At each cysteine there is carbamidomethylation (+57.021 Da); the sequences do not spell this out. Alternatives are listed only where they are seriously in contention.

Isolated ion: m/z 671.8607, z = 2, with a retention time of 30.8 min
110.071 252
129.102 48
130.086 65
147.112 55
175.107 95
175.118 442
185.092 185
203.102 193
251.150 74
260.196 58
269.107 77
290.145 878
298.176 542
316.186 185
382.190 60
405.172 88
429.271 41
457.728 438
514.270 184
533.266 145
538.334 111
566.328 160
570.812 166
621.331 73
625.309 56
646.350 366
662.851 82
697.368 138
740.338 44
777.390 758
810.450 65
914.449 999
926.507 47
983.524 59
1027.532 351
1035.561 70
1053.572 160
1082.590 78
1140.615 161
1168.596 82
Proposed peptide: TTLLHMLKDDR
Confidence in the match: 0.99
PTMs: none
Error: -0.5 ppm
Share of listed intensity explained: 94%
Bonds covered: 10 of 10
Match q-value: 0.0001
Annotated peaks: 110.071: immonium H; 175.107: a(2)+; 175.118: y(1)+; 185.092: b(2)-H2O+; 203.102: b(2)+; 251.150: internal LH; 269.107: internal HM; 290.145: y(2)+; 298.176: b(3)-H2O+; 316.186: b(3)+; 382.190: internal LHM; 405.172: y(3)+; 429.271: b(4)+; 457.728: y(7)++; 514.270: y(8)++; 533.266: y(4)+; 538.334: a(5)+; 566.328: b(5)+; 570.812: y(9)++; 621.331: y(10)++; 646.350: y(5)+; 662.851: parent-H2O++; 697.368: b(6)+; 777.390: y(6)+; 810.450: b(7)+; 914.449: y(7)+; 1027.532: y(8)+; 1035.561: b(9)-H2O+; 1053.572: b(9)+; 1140.615: y(9)+; 1168.596: b(10)+

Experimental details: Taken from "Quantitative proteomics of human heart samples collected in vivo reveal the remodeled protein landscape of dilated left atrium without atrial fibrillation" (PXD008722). The sample originates from Homo sapiens. Sample details: material: right atrium biopsy; clinical group: mitral valve regurgitation; fraction: 4. Protease used: trypsin. Data were collected with HCD fragmentation on Q Exactive.